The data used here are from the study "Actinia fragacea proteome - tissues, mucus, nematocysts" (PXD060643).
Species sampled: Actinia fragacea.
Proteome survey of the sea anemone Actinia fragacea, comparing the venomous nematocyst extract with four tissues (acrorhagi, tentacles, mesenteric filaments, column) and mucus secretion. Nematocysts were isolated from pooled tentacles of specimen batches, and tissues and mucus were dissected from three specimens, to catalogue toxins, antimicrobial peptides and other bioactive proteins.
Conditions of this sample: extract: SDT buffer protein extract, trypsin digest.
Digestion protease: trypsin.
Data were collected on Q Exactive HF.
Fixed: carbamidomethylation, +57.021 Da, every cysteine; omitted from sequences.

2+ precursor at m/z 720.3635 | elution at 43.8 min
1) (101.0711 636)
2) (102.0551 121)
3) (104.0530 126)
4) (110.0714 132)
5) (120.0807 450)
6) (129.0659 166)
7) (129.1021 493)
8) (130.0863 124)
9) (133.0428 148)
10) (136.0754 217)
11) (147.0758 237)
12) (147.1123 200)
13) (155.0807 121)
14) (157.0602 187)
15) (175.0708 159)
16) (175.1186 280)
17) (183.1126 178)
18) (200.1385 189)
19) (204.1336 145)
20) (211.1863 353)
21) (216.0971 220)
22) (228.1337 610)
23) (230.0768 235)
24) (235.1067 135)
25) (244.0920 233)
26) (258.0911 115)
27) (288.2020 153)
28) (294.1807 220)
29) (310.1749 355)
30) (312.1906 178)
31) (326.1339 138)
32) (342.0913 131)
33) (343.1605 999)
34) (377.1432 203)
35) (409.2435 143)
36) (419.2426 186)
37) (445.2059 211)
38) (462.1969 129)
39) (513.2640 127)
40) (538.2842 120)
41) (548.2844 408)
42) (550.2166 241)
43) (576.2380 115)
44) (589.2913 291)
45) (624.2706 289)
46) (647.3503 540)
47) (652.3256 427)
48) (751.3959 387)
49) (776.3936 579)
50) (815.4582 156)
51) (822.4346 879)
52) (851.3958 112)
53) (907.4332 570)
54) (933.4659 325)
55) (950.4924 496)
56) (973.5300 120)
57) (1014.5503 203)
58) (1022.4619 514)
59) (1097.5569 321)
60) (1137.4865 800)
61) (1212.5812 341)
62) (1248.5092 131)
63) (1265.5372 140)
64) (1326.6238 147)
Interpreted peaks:
mz,ion
147.1123,y1 +K
310.1749,y2 +Y
409.2435,y3 +V
538.2842,y4 +E
652.3256,y5 +N
751.3959,y6 +V
822.4346,y7 +A
950.4924,y8 +Q
1097.5569,y9 +F
1212.5812,y10 +D
1326.6238,y11 +N
228.1337,b2 +IN
343.1605,b3 +D
129.1021,y1-H2O
130.0863,y1-NH3
933.4659,y8-NH3
326.1339,b3-NH3
200.1385,a2
377.1432,internal NDF
462.1969,internal DFQA
101.0711,Q immonium
102.0551,E immonium
120.0807,F immonium
136.0754,Y immonium
Peptide matches:
1) INDFQAVNEVYK, 99%
PTMs: none; Formula: C65H98N16O21; Precursor mass error: +2.2 ppm; Share of listed intensity explained: 47%; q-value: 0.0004; Specificity: one end was not made by the enzyme; Order not shown by the fragments: none